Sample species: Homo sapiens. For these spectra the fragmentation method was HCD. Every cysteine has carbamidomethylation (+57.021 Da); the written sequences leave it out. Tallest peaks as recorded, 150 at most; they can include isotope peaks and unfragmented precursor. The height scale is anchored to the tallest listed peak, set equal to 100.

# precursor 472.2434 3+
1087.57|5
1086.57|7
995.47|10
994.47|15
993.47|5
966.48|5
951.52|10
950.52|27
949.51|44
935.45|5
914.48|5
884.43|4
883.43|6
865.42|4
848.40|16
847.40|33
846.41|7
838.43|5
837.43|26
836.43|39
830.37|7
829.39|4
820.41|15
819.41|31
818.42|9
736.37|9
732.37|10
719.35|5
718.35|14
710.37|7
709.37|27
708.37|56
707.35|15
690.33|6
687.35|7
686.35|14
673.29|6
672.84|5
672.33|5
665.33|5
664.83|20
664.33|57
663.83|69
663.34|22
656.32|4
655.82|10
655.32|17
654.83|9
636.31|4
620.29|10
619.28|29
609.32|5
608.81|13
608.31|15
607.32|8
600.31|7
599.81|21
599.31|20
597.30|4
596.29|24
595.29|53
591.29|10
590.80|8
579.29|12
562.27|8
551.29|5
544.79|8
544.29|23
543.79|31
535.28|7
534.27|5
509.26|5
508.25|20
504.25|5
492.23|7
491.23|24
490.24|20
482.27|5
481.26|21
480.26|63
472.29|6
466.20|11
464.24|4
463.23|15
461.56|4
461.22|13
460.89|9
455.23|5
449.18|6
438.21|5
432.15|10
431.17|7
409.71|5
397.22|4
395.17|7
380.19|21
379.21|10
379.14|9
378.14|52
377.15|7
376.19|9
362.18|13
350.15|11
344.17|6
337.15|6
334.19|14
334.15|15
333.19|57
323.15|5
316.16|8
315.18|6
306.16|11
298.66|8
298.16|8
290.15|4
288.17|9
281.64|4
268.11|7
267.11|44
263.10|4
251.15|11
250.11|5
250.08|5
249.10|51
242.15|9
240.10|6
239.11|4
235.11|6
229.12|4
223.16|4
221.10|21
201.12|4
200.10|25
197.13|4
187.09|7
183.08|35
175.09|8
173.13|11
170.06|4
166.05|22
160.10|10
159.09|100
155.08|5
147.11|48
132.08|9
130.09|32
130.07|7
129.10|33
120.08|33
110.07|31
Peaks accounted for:
110.07  immonium H
120.08  immonium F
129.10  y1-H2O
130.09  y1-NH3
147.11  y1
159.09  immonium W
160.10  immonium W isotope
183.08  b2-NH3
200.10  b2
201.12  int. LD-CO
223.16  int. HL-CO
229.12  int. LD
235.11  int. DF-CO
239.11  int. EH-CO
242.15  int. LQ
249.10  int. EH-H2O
251.15  int. HL
263.10  int. DF
267.11  int. EH
268.11  int. EH isotope
281.64  b5-NH3++
290.15  b5++
306.16  int. FW-CO
315.18  y2-H2O
316.16  y2-NH3
333.19  y2
334.15  int. FW
334.19  y2 isotope
362.18  int. EHL-H2O
376.19  int. LDF
377.15  int. QEH-H2O
379.21  int. HLQ
380.19  int. EHL
395.17  int. QEH
409.71  y6-H2O++
438.21  a4
449.18  b4-NH3
463.23  y3-NH3
464.24  y3-NH3 isotope
466.20  b4
480.26  y3
481.26  y3 isotope
482.27  y3 2nd isotope
504.25  int. QLDF
508.25  int. QEHL
509.26  int. QEHL isotope
535.28  y8-NH3++
543.79  y8++
544.29  y8++ isotope
544.79  y8++ 2nd isotope
551.29  a5
562.27  b5-NH3
579.29  b5
595.29  y4
596.29  y4 isotope
597.30  y4 2nd isotope
599.31  y9-H2O++
599.81  y9-H2O++ isotope
600.31  y9-H2O++ 2nd isotope
608.31  y9++
608.81  y9++ isotope
609.32  y9++ 2nd isotope
663.34  y10-H2O++
663.83  y10-NH3++
664.33  y10-NH3++ isotope
664.83  y10-NH3++ 2nd isotope
665.33  y10-NH3++ 3rd isotope
690.33  b6-NH3
707.35  b6
708.37  y5
709.37  y5 isotope
710.37  y5 2nd isotope
818.42  y6-H2O
819.41  y6-NH3
820.41  y6-NH3 isotope
836.43  y6
837.43  y6 isotope
838.43  y6 2nd isotope
935.45  b8
949.51  y7
950.52  y7 isotope
951.52  y7 2nd isotope
1086.57  y8
1087.57  y8 isotope
Proposed peptide: AQEHLQLDFWK (prob. 0.99)
Chemical formula: C66H95N17O18
Theoretical neutral mass: 1413.7041 Da
Backbone bonds with an ion: 9 of 10
Source protein: Carboxypeptidase A2 (CPA2, P48052)
Organism: Homo sapiens
Measured neutral mass: 1413.708 Da
Order taken from the database: A1-Q2